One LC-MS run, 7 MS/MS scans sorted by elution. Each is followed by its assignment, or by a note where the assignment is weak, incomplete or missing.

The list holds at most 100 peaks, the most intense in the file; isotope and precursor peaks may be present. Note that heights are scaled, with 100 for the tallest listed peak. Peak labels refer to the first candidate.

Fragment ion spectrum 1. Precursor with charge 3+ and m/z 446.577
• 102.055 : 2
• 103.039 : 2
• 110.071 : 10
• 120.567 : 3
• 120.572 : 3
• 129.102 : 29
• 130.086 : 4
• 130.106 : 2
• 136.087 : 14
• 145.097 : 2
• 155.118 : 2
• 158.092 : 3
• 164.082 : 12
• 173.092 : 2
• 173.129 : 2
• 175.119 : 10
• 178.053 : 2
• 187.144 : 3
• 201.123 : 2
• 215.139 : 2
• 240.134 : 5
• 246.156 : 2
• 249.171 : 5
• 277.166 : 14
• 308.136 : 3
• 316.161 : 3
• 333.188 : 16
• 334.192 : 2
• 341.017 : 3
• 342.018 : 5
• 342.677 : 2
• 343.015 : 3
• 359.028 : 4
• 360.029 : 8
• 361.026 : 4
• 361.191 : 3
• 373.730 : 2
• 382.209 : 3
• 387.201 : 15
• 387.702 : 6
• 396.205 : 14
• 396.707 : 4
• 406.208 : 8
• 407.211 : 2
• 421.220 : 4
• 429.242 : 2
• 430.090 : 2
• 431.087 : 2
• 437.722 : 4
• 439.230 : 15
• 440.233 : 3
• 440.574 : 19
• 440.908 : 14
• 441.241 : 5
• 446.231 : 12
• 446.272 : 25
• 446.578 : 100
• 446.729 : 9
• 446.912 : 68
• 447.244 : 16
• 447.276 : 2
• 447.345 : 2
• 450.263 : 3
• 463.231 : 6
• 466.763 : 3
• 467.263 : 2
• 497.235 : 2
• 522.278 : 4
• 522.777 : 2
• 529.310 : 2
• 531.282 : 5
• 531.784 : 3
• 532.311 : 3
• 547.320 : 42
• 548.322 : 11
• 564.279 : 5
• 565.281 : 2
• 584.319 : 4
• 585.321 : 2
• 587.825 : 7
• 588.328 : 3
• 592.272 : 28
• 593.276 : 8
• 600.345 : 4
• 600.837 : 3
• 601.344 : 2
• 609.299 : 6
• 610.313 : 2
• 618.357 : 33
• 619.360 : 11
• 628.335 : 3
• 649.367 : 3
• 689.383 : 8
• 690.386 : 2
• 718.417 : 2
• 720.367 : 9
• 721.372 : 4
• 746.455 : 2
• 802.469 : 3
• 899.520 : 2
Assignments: y1 +R 175.119; y2 +A 246.156; y3 +S 333.188; y5 +TL 547.320; y6 +A 618.357; y7 +K 746.455; y7^2+ 373.730; y9^2+ +GE 466.763; y10^2+ +E 531.282; y11^2+ +L 587.825; b1 +[Delta:H(2)C(2)]-H 164.082; b2 +L 277.166; b3 +E 406.208; b4 +G 463.231; b5 +E 592.272; b6 +K 720.367; b7^2+ +A 396.205; y1-NH3 158.092; y3-NH3 316.161; y4-NH3 429.242; y5-H2O 529.310; y6-H2O 600.345; y10-H2O^2+ 522.278; b7-H2O^2+ 387.201; b8-H2O^2+ 437.722; a1 136.087; a2 249.171; a5 564.279; prec-H2O^3+ 440.574; prec^3+ 446.578; int AT-CO 145.097; int AT 173.092; int LS-CO 173.129; int TL-CO 187.144; int LS 201.123; int TL 215.139; imm(E) 102.055; imm(H) 110.071; y3 isotope 334.192; b7-H2O^2+ isotope 387.702; b7^2+ isotope 396.707; b3 isotope 407.211; prec-H2O^3+ isotope 440.908; prec-H2O^3+ 2nd isotope 441.241; prec^3+ isotope 446.912; prec^3+ 2nd isotope 447.244; y9^2+ isotope 467.263; y10-H2O^2+ isotope 522.777; y10^2+ isotope 531.784; y5 isotope 548.322; a5 isotope 565.281; y11^2+ isotope 588.328; b5 isotope 593.276; y6-H2O isotope 601.344; y6 isotope 619.360; b6 isotope 721.372
Proposed peptides:
1. [Delta:H(2)C(2)]-HLEGEKATLSAR	fairly confident, 90%
Mods: an acetaldehyde adduct on the N-terminus
Bonds covered: 10 of 11
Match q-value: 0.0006
Protein's organism: Caenorhabditis elegans
Residues whose order the peaks leave open: T8-L9

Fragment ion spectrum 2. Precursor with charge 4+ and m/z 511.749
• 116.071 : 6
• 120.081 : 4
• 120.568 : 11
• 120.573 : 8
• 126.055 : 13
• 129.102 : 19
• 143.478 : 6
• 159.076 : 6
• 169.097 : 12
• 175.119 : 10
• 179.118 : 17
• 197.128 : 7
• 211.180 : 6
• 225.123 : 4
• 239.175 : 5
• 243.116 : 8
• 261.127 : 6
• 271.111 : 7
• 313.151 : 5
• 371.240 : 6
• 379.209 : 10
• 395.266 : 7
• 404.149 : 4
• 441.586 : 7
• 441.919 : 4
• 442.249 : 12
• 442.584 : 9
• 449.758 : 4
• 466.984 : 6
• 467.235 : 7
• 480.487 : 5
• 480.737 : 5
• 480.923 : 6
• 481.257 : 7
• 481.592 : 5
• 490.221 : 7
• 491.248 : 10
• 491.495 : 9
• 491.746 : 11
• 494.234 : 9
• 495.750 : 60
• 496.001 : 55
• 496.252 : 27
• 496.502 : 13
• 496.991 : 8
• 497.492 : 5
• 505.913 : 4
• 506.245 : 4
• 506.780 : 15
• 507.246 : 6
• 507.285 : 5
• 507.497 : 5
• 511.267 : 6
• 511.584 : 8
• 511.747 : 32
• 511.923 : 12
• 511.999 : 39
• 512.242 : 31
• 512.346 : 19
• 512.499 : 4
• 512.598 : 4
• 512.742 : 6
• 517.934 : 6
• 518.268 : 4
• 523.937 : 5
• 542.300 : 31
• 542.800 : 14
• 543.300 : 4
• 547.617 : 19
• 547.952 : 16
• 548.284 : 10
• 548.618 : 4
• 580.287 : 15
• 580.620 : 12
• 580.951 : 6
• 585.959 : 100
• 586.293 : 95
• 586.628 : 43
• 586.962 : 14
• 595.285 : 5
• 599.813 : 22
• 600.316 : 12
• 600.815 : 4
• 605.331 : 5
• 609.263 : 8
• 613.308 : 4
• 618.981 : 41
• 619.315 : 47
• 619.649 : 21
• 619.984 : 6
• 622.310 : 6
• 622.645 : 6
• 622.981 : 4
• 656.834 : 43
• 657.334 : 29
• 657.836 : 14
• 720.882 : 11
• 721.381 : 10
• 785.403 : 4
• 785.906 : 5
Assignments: y1 +R 175.119; y3 +PV 371.240; y7^2+ 449.758; y8^2+ +N 506.780; y9^2+ +A 542.300; y10^2+ +D 599.813; y11^2+ +N 656.834; y12^2+ +K 720.882; y12^3+ 480.923; y13^2+ +E 785.403; y13^3+ 523.937; y14^3+ +A 547.617; y15^3+ +D 585.959; y16^3+ +V 618.981; b3 +[Acetyl]-M[Oxidation]VD 404.149; b2-CH4SO 225.123; b2-H2O 271.111; a2 261.127; prec-CH4SO^4+ 495.750; prec-H2O^4+ 507.246; prec-NH3^4+ 507.497; prec^4+ 511.747; int PV 197.128; int REEP 512.242; y12^3+ isotope 481.257; y12^3+ 2nd isotope 481.592; prec-CH4SO^4+ isotope 496.001; prec-CH4SO^4+ 2nd isotope 496.252; prec-CH4SO^4+ 3rd isotope 496.502; y8^2+ isotope 507.285; prec^4+ isotope 511.999; y9^2+ isotope 542.800; y9^2+ 2nd isotope 543.300; y14^3+ isotope 547.952; y14^3+ 2nd isotope 548.284; y14^3+ 3rd isotope 548.618; y15^3+ isotope 586.293; y15^3+ 2nd isotope 586.628; y15^3+ 3rd isotope 586.962; y10^2+ isotope 600.316; y10^2+ 2nd isotope 600.815; y16^3+ isotope 619.315; y16^3+ 2nd isotope 619.649; y16^3+ 3rd isotope 619.984; y11^2+ isotope 657.334; y11^2+ 2nd isotope 657.836; y12^2+ isotope 721.381; y13^2+ isotope 785.906
Proposed peptides:
1. [Acetyl]-M[Oxidation]VDAEKNDANIREEPVR	fairly confident, 85%
Mods: acetylation on the N-terminus and oxidation on M1
Molecular formula: C83H138N26O32S
Bonds covered: 12 of 16
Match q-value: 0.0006
Protein's organism: Caenorhabditis elegans
Residues whose order the peaks leave open: I11-E14, P15-V16

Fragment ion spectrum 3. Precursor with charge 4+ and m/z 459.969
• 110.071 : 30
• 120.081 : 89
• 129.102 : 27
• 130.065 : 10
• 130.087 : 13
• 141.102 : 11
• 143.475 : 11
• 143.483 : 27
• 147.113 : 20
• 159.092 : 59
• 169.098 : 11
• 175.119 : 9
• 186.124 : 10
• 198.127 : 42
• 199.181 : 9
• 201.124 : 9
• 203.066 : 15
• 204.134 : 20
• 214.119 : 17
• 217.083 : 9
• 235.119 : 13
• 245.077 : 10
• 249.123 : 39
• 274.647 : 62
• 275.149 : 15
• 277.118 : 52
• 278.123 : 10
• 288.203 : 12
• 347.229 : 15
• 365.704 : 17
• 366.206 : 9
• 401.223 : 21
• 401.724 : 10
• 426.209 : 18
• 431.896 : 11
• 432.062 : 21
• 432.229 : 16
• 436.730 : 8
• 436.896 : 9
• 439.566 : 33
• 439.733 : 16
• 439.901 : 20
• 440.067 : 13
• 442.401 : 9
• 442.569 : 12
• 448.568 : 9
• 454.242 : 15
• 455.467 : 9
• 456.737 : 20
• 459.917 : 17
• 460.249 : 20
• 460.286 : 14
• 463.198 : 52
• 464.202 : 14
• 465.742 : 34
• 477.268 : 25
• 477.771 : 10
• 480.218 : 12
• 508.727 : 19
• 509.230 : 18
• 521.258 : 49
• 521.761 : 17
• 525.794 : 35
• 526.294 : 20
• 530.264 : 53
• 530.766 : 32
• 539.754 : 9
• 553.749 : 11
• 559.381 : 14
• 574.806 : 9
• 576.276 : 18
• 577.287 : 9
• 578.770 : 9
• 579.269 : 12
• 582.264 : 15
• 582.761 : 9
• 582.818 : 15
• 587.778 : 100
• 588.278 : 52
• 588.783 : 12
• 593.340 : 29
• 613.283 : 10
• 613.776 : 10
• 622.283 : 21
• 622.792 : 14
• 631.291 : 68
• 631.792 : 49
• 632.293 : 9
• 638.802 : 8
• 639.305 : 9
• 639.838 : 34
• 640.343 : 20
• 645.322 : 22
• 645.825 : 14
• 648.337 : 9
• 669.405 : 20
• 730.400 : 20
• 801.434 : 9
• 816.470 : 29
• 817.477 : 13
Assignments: y1 +K 147.113; y4 +FNK[Carbamidomethyl] 593.340; y5 +H 730.400; y5^2+ 365.704; y6 +A 801.434; y6^2+ 401.223; y7^2+ +E 465.742; y8^2+ +E 530.264; y9^2+ +D 587.778; y10^2+ +S 631.291; b2 +FE 277.118; b3 +W 463.198; b4 +L 576.276; y1-H2O 129.102; y1-NH3 130.087; y7-H2O^2+ 456.737; y8-H2O^2+ 521.258; y9-H2O^2+ 578.770; y9-NH3^2+ 579.269; y10-H2O^2+ 622.283; a2 249.123; prec-H2O^4+ 455.467; int LS 201.124; int SD 203.066; int DE-CO 217.083; int DE 245.077; imm(H) 110.071; imm(F) 120.081; imm(W) 159.092; b2 isotope 278.123; y5^2+ isotope 366.206; y6^2+ isotope 401.724; b3 isotope 464.202; y8-H2O^2+ isotope 521.761; y8^2+ isotope 530.766; y9^2+ isotope 588.278; y9^2+ 2nd isotope 588.783; y10^2+ isotope 631.792; y10^2+ 2nd isotope 632.293
Proposed peptides:
1. FEWLSDEEAHFNK[Carbamidomethyl]K	leaning, 70%

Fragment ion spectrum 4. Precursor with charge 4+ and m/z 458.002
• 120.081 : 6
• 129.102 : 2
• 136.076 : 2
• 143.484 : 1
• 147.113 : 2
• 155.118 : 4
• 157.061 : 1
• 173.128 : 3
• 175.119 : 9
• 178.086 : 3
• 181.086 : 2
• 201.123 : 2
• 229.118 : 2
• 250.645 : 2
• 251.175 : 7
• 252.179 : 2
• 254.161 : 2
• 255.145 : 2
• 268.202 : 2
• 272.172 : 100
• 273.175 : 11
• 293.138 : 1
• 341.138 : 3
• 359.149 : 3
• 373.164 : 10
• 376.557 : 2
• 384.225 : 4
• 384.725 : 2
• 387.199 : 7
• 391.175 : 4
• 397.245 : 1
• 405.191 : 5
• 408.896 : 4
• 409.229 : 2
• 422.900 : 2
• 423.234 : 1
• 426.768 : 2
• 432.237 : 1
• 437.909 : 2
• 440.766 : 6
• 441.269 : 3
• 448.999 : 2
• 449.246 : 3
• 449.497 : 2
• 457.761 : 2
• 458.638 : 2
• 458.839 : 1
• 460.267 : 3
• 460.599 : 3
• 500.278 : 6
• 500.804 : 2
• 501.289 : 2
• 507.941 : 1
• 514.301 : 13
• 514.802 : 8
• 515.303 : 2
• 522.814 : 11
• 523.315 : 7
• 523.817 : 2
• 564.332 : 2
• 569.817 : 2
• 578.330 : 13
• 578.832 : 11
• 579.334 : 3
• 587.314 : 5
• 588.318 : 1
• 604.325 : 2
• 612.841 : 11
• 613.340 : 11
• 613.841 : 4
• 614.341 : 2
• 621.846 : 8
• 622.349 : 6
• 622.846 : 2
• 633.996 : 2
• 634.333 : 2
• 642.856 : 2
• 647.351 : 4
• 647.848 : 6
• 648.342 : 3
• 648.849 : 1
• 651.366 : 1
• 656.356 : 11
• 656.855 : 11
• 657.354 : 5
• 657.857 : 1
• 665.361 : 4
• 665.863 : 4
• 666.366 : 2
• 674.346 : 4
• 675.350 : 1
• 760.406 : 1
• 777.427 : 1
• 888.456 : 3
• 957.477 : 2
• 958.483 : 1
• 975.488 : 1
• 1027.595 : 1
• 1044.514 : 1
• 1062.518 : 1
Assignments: y1 +R 175.119; y2 +P 272.172; y3 +D 387.199; y4 +I 500.278; y4^2+ 250.645; y5 +S 587.314; y6 +S 674.346; b2 +[Delta:H(2)C(2)]-LK 268.202; b3 +E 397.245; b6^2+ +VDR 384.225; b7^2+ +I 440.766; b8 +F 1027.595; b8^2+ 514.301; b9^2+ +Q 578.330; b10^2+ +S 621.846; b11^2+ +S 665.361; y2-H2O 254.161; y2-NH3 255.145; b2-NH3 251.175; b9-NH3^2+ 569.817; b10-H2O^2+ 612.841; b11-H2O^2+ 656.356; b11-NH3^2+ 656.855; int SI-CO 173.128; int SI 201.123; int EV 229.118; imm(F) 120.081; b2-NH3 isotope 252.179; y2 isotope 273.175; b6^2+ isotope 384.725; b7^2+ isotope 441.269; b8^2+ isotope 514.802; b8^2+ 2nd isotope 515.303; b9^2+ isotope 578.832; b9^2+ 2nd isotope 579.334; y5 isotope 588.318; b10-H2O^2+ isotope 613.340; b10-H2O^2+ 2nd isotope 613.841; b10-H2O^2+ 3rd isotope 614.341; b10^2+ isotope 622.349; b10^2+ 2nd isotope 622.846; b11-NH3^2+ isotope 657.354; b11-NH3^2+ 2nd isotope 657.857; b11^2+ isotope 665.863; b11^2+ 2nd isotope 666.366; y6 isotope 675.350
Proposed peptides:
1. [Delta:H(2)C(2)]-LKEVDRIFQSSIDPR	fairly confident, 85%
Mods: an acetaldehyde adduct on the N-terminus
Bonds covered: 11 of 14
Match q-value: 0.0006
Protein's organism: Caenorhabditis elegans
Residues whose order the peaks leave open: L1-K2, V4-R6

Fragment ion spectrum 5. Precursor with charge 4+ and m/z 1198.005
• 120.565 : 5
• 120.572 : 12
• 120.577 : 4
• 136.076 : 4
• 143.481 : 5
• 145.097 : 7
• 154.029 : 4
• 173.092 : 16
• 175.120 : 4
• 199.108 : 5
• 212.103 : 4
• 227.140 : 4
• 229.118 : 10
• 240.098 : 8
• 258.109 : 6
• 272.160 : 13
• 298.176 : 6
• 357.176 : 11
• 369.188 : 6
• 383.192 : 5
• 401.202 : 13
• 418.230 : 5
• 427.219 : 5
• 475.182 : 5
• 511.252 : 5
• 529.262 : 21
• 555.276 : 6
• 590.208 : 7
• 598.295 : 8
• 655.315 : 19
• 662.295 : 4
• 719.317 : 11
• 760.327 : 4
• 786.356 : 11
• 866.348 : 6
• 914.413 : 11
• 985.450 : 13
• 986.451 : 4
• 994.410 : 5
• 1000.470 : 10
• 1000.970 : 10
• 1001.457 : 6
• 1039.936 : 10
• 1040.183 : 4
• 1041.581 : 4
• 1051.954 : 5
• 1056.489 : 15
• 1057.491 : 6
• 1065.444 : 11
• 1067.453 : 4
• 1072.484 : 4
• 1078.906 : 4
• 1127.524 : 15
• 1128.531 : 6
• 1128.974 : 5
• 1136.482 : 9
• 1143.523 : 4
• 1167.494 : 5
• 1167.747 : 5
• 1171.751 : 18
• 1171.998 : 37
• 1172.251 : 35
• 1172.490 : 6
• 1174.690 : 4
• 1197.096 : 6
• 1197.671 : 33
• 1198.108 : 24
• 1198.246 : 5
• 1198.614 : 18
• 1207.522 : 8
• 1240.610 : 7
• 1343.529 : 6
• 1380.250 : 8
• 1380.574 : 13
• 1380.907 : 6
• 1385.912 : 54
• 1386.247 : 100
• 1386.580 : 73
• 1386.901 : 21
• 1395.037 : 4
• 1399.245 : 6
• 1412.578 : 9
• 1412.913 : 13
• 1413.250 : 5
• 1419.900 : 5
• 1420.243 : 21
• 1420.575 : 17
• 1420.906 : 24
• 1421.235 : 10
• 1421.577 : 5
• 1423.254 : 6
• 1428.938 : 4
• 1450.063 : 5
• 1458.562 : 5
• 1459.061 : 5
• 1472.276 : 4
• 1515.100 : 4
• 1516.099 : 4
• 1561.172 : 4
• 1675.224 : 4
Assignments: y1 +R 175.120; b2 +TA 173.092; b3 +V 272.160; b4 +E 401.202; b5 +Q 529.262; b4-H2O 383.192; b5-H2O 511.252; a2 145.097; imm(Y) 136.076
Proposed peptides:
1. TAVEQPFDDDFANDYYDEDRYDPNYEQQLAAAQM[Carbamidomethyl]GPDMQR	doubtful, 15%
2. TAVEQPFDDDFANDYYDEDRYDPNYEQQLAAAQMGPD[Carbamidomethyl]MQR	doubtful, 10%
3. TAVEQPFDDDFANDYYDEDRYDPNYEQQLAAAQMGPDM[Carbamidomethyl]QR	doubtful, 5%
The site of the modification is ambiguous.

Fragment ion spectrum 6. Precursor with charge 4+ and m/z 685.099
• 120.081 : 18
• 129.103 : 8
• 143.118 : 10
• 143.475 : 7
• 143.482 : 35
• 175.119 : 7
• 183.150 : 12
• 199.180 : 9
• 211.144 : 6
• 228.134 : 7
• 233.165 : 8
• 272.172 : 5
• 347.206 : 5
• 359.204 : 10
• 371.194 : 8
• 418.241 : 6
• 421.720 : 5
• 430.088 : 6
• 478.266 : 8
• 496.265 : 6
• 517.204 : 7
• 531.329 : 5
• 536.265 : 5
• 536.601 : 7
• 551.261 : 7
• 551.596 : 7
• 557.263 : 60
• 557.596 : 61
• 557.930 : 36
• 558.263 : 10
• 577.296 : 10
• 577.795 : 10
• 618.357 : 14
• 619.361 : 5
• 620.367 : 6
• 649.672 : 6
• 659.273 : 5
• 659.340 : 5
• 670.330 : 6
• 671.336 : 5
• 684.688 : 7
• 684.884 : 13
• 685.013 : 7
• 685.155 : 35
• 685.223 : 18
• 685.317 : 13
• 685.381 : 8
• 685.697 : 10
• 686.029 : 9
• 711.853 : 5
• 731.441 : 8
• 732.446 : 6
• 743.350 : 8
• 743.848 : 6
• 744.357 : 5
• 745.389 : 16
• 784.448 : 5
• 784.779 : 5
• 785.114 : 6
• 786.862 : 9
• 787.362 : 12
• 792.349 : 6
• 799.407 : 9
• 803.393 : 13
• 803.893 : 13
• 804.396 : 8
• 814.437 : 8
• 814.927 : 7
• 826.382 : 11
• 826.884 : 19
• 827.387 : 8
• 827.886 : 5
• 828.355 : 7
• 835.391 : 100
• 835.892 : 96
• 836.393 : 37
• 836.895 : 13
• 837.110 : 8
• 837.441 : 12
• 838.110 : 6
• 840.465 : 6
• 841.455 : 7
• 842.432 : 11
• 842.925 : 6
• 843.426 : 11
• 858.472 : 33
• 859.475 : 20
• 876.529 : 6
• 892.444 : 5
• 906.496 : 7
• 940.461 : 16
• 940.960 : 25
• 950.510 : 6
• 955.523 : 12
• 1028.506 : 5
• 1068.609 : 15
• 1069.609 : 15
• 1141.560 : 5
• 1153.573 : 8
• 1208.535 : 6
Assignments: y1 +R 175.119; y2 +P 272.172; y3 +S 359.204; y4 +H 496.265; y7 +AM[Oxidation]K 842.432; y7^2+ 421.720; y10 +PVD 1153.573; y10^2+ 577.296; y12^2+ +NW[Dioxidation] 743.350; y13^2+ +S 786.862; y14^2+ +P 835.391; y14^3+ 557.263; y16^2+ +PI 940.461; b3 +GLG 228.134; b7 745.389; b8 +I 858.472; b9 +P 955.523; b10 +I 1068.609; y14-CH4SO^2+ 803.393; y14-H2O^2+ 826.382; y14-NH3^2+ 826.884; b8-H2O 840.465; a2 143.118; int IP-CO 183.150; int IP 211.144; int LQE 371.194; int PSNW[Dioxidation] 517.204; imm(F) 120.081; y14^3+ isotope 557.596; y14^3+ 2nd isotope 557.930; y14^3+ 3rd isotope 558.263; y10^2+ isotope 577.795; y12^2+ isotope 743.848; y13^2+ isotope 787.362; y14-CH4SO^2+ isotope 803.893; y14-CH4SO^2+ 2nd isotope 804.396; y14-NH3^2+ isotope 827.387; y14-NH3^2+ 2nd isotope 827.886; y14^2+ isotope 835.892; y14^2+ 2nd isotope 836.393; y14^2+ 3rd isotope 836.895; b8 isotope 859.475; y16^2+ isotope 940.960; b10 isotope 1069.609
Proposed peptides:
1. GLGFLQEIPIPSNW[Dioxidation]PVDAM[Oxidation]KHSPR	leaning, 75%

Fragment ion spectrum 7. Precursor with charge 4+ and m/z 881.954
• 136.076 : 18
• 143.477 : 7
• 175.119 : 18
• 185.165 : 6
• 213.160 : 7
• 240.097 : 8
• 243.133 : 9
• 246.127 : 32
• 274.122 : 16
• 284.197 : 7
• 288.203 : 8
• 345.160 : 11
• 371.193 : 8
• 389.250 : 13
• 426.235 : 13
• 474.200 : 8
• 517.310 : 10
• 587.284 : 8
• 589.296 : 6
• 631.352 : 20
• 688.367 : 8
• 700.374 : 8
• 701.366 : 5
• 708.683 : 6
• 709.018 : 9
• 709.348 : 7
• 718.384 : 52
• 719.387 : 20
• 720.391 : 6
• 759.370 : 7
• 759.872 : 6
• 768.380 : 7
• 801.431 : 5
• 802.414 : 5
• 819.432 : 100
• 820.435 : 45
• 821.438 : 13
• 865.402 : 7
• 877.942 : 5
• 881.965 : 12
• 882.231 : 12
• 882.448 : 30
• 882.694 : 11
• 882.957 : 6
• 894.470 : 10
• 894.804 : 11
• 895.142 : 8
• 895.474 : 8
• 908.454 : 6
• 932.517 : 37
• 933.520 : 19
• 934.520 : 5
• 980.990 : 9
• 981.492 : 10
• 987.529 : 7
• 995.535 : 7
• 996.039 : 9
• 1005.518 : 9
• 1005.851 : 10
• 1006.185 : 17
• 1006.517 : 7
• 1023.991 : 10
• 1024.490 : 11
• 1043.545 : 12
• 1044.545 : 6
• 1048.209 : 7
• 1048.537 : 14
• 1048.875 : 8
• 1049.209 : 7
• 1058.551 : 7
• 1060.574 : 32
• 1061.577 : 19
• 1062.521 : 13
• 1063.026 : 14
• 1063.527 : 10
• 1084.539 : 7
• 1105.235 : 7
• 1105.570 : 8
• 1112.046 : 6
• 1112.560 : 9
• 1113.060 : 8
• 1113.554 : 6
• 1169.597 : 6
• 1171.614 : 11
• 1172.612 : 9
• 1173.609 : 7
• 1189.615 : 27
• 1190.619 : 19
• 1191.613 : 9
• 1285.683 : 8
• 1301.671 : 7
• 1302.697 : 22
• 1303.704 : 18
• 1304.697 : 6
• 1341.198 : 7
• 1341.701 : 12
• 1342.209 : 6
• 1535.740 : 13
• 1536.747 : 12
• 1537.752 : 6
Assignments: y1 +R 175.119; y2 +L 288.203; y3 +T 389.250; y4 +Q 517.310; y5 +N 631.352; y6 +S 718.384; y7 +T 819.432; y8 +L 932.517; y9 +Q 1060.574; y10 +E 1189.615; y11 +L 1302.697; y17^2+ 995.535; y19^2+ +SM[Oxidation] 1112.560; b2 +C[Carbamidomethyl]L 274.122; b3 +A 345.160; b4 +E 474.200; b5 +I 587.284; b6 +L 700.374; b11 1301.671; b13 +SM[Oxidation] 1535.740; b13^2+ 768.380; b17^2+ 980.990; b18^2+ +Y 1062.521; b19^2+ +V 1112.046; y6-NH3 701.366; y7-H2O 801.431; y7-NH3 802.414; y9-NH3 1043.545; y10-H2O 1171.614; y11-NH3 1285.683; b9-NH3 1084.539; b13-H2O^2+ 759.370; b16-NH3^2+ 908.454; a2 246.127; int VL-CO 185.165; int VL 213.160; int EI 243.133; int LEQ 371.193; int PSIQ 426.235; int PSIQY 589.296; int PSIQYV 688.367; imm(Y) 136.076; y6 isotope 719.387; y6 2nd isotope 720.391; b13-H2O^2+ isotope 759.872; y7 isotope 820.435; y7 2nd isotope 821.438; y8 isotope 933.520; y8 2nd isotope 934.520; b17^2+ isotope 981.492; y17^2+ isotope 996.039; y9-NH3 isotope 1044.545; y9 isotope 1061.577; b18^2+ isotope 1063.026; b18^2+ 2nd isotope 1063.527; y19^2+ isotope 1113.060; y19^2+ 2nd isotope 1113.554; y10-H2O isotope 1172.612; y10-H2O 2nd isotope 1173.609; y10 isotope 1190.619; y10 2nd isotope 1191.613; y11 isotope 1303.704; y11 2nd isotope 1304.697; b13 isotope 1536.747; b13 2nd isotope 1537.752
Proposed peptides:
1. C[Carbamidomethyl]LAEILK[Carbamidomethyl]TDSLSM[Oxidation]PSIQYVLEQLTSNQTLR	leaning, 70%

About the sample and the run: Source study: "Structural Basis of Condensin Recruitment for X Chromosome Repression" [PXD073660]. Organism: Caenorhabditis elegans. The study asks how the C. elegans dosage compensation condensin IDC is recruited to the X chromosomes and identifies SDC-3 as an adaptor binding the DPY-27 elbow. Purified recombinant condensin IDC subcomplexes and SDC-3 fragments were cross-linked with BS3 and analysed by cross-linking mass spectrometry to support cryo-EM structural modelling. Sample details: treatment: BS3 cross-linking; dose: 0.5 mM BS3; extract: in-gel trypsin digest of cross-linked bands. Proteins were digested with trypsin. Acquisition instrument: Orbitrap Ascend.